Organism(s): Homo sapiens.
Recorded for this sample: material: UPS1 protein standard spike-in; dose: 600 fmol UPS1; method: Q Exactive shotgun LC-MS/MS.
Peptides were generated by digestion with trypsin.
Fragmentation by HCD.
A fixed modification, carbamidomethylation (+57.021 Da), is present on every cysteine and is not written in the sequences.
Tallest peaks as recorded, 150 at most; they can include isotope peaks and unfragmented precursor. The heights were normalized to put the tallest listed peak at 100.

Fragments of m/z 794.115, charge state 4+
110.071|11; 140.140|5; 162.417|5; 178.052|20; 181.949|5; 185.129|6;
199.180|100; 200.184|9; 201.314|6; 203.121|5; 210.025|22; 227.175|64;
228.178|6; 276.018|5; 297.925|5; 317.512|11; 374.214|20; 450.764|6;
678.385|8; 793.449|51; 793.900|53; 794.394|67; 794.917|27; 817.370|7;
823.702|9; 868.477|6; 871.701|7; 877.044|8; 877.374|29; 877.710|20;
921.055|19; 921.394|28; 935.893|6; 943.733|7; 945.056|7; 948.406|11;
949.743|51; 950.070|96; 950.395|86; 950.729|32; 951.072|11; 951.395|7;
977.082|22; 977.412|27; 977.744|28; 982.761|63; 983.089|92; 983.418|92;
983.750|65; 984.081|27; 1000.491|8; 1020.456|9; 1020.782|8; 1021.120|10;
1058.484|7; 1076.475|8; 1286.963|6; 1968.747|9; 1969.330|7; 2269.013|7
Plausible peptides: {"LLVSMCQGNRDENQSINHQMAQEDAQR isolated at M+1": "probable"}
PTMs: only the fixed ones; Theoretical neutral mass: 3171.4244 Da; Share of listed intensity explained: 54%; Backbone bonds with an ion: 9 of 26; Taxon: Homo sapiens; Measured neutral mass: 3172.431 Da (M+1 peak); Order not shown by the fragments: S4-M5, Q7-H18, A21-D24, A25-R27
Identified fragments:
110.071 → immonium H
199.180 → a(2)
200.184 → a(2) M+1
227.175 → b(2)
228.178 → b(2) M+1
374.214 → y(3)
817.370 → y(7)
823.702 → y(21)(3+)
877.044 → y(22)(3+)
877.374 → y(22)(3+) M+1
877.710 → y(22)(3+) M+2
948.406 → y(8)
949.743 → y(24)(3+)
950.070 → y(24)(3+) M+1
982.761 → y(25)(3+)
983.089 → y(25)(3+) M+1
983.418 → y(25)(3+) M+2
983.750 → y(25)(3+) M+3
1020.456 → y(26)(3+)
1020.782 → y(26)(3+) M+1
1021.120 → y(26)(3+) M+2
1058.484 → y(9)-H2O
1076.475 → y(9)